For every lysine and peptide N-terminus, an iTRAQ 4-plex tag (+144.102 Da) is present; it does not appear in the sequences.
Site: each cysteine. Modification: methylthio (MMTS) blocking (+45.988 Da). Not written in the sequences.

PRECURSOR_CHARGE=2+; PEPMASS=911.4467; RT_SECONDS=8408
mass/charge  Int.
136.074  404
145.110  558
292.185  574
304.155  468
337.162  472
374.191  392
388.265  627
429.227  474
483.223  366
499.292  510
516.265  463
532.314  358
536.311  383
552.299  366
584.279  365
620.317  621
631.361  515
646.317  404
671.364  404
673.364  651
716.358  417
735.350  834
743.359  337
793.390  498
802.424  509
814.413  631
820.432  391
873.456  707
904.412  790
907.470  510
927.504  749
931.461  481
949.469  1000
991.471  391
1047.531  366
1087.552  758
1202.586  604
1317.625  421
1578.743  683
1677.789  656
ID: VNFDDLTPLFPDER, probability 90%
Mods: only the fixed ones
Monoisotopic mass: 1820.9067 Da
Mass error: -15.3 ppm
Share of listed intensity explained: 28%
Protein: Transcription termination factor Rho (rho, A0A2W1K5R8)
Residues: 131-144
Species: Acidithiobacillus ferrooxidans
Observed mass: 1820.879 Da
Peak assignments: whole tag = 145.110, b4 = 620.317, b5 = 735.350, y7 = 873.456, b7-H2O = 931.461, b7 = 949.469, y10 = 1202.586, y11 = 1317.625, y13 = 1578.743

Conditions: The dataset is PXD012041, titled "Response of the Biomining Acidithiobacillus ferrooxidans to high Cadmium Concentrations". Species of origin: Acidithiobacillus ferrooxidans ATCC 53993. Experimental condition: strain: ATCC 53993; material: cells; itraq mix: control (114), adapted to 100 mM CdSO4 (115), 60 min shock in 75 mM CdSO4 (116). Digestion was done with trypsin. These spectra were measured on TripleTOF 5600.